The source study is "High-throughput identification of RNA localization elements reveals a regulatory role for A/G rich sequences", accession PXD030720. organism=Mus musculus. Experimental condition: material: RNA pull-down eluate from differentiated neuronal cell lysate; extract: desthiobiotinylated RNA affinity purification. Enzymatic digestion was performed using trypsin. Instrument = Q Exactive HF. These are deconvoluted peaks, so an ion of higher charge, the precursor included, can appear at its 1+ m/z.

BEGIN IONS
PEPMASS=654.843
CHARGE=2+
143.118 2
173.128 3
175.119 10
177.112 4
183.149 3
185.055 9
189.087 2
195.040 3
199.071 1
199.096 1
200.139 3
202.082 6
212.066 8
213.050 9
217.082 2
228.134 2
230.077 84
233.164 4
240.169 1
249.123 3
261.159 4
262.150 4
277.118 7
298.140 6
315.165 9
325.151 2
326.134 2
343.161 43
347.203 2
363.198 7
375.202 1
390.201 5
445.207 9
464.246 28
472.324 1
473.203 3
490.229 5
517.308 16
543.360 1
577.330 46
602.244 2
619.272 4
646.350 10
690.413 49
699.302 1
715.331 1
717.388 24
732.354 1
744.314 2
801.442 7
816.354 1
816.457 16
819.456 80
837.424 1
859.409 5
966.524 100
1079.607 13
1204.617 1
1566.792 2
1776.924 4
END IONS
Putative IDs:
1. DNLFEIITTSR (99%)
Molecular formula: C57H93N15O20
Calculated monoisotopic mass: 1307.6721 Da
Share of listed intensity explained: 81%
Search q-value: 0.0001
Fragment ions: y1 (175.119); int TS (189.087); int NL-CO (200.139); a2 (202.082); b2-H2O (212.066); b2-NH3 (213.050); int NL (228.134); b2 (230.077); int LF-CO (233.164); int FE-CO (249.123); int LF (261.159); y2 (262.150); int FE (277.118); a3 (315.165); b3-H2O (325.151); b3-NH3 (326.134); b3 (343.161); y3 (363.198); int NLF (375.202); int LFE (390.201); y4 (464.246); b4-NH3 (473.203); b4 (490.229); y5 (577.330); b5-NH3 (602.244); b5 (619.272); y6 (690.413); b6-NH3 (715.331); b6 (732.354); y7-H2O (801.442); y7 (819.456); y8 (966.524); y9 (1079.607)